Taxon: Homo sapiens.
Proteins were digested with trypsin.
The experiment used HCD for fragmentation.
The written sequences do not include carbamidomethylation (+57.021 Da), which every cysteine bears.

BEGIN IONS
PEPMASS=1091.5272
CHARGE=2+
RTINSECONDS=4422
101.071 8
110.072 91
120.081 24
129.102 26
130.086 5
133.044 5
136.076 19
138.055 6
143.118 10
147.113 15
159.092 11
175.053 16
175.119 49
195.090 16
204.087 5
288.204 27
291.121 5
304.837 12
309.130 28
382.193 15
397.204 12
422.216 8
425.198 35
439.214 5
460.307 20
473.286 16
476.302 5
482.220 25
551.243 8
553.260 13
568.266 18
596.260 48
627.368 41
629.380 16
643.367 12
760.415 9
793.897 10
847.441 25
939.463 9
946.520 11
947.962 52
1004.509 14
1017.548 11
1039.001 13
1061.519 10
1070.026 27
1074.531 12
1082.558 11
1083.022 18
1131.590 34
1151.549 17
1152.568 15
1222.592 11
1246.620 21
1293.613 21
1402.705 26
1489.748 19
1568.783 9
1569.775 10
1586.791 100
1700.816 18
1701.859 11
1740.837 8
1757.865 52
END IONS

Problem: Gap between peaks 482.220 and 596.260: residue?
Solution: The separation is 114.040, consistent with asparagine (N) at residue mass 114.043.

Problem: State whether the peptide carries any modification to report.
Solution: Yes, list carbamylation on the N-terminus.

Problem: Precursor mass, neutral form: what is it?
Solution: Applying (m/z − 1.00728) × 2 yields 2181.040 Da.

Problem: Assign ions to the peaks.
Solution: 110.072: immonium H | 159.092: immonium W | 175.053: b1 | 175.119: y1 | 195.090: internal-HG | 288.204: y2 | 309.130: internal-HGN | 397.204: a3 | 422.216: internal-IHGN | 425.198: b3 | 473.286: y5 | 482.220: b4 | 568.266: a5 | 596.260: b5 | 760.415: y7 | 793.897: y16^2 | 847.441: y8 | 939.463: y19-NH3^2 | 946.520: y9 | 947.962: y19^2 | 1004.509: y20^2 | 1017.548: y10 | 1083.022: prec-NH3^2 | 1131.590: y11 | 1246.620: y12 | 1402.705: y14 | 1489.748: y15 | 1568.783: y16-H2O | 1569.775: y16-NH3 | 1586.791: y16 | 1700.816: y17 | 1740.837: y18-NH3 | 1757.865: y18

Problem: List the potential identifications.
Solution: (+43.01)-MIHGNPSGVDNAVSTWGGALR
Posterior probability: 0.99

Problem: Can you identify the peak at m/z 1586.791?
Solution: The peak at m/z 1586.791 is y16: the last 16 residues (PSGVDNAVSTWGGALR), charge 1+.